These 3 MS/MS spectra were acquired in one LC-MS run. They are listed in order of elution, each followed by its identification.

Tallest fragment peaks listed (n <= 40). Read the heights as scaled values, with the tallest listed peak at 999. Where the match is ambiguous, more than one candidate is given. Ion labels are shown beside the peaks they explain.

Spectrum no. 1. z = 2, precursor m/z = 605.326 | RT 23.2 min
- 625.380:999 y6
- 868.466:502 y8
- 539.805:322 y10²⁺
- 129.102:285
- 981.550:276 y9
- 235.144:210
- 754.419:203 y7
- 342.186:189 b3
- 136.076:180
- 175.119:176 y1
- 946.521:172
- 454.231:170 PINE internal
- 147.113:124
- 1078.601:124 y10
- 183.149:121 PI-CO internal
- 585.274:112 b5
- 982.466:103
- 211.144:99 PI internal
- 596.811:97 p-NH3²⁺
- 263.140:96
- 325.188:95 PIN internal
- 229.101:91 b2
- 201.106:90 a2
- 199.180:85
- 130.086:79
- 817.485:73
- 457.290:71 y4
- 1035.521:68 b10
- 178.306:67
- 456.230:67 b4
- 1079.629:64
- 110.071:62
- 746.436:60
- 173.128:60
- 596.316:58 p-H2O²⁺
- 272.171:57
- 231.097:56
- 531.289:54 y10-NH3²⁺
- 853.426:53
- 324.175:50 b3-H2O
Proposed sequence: MPINEPAPGKR
Confidence: 99%
Molecular formula: C52H88N16O15S
Matched intensity: 68%

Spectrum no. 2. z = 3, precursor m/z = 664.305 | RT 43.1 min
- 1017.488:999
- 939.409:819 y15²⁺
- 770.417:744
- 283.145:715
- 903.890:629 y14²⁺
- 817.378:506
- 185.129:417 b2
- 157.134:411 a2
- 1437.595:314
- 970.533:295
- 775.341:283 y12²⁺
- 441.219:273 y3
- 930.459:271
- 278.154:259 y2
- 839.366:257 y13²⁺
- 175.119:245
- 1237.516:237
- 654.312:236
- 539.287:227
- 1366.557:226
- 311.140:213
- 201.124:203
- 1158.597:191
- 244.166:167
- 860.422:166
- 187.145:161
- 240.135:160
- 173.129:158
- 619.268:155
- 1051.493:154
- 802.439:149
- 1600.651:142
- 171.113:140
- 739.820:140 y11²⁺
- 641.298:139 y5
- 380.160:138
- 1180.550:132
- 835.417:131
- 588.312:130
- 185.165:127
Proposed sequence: LAEQAERYEEMAEYMK
Confidence: 99%
Molecular formula: C85H131N21O30S2
Matched intensity: 32%

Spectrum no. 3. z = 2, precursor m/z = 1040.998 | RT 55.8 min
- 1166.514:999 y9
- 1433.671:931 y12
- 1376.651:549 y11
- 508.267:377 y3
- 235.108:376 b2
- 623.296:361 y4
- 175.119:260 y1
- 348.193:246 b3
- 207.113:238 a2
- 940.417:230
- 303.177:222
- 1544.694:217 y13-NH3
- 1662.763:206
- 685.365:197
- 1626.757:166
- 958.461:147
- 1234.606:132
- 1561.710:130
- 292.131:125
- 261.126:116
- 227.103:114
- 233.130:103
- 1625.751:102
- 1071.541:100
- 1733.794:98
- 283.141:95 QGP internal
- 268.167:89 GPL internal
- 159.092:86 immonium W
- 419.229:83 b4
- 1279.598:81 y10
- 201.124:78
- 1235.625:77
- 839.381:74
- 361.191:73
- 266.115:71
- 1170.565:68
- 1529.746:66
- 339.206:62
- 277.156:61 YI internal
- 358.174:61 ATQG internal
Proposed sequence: AYIATQGPLPDTTEDFWR
Confidence: 90%
Molecular formula: C95H137N23O30
Matched intensity: 65%

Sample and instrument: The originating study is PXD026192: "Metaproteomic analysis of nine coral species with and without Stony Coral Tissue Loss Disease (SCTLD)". Recorded for this sample: organism: Pseudodiploria strigosa; material: coral nubbin (tissue with skeleton). Enzyme used for proteolysis: trypsin. Note that the instrument was Orbitrap Fusion Lumos.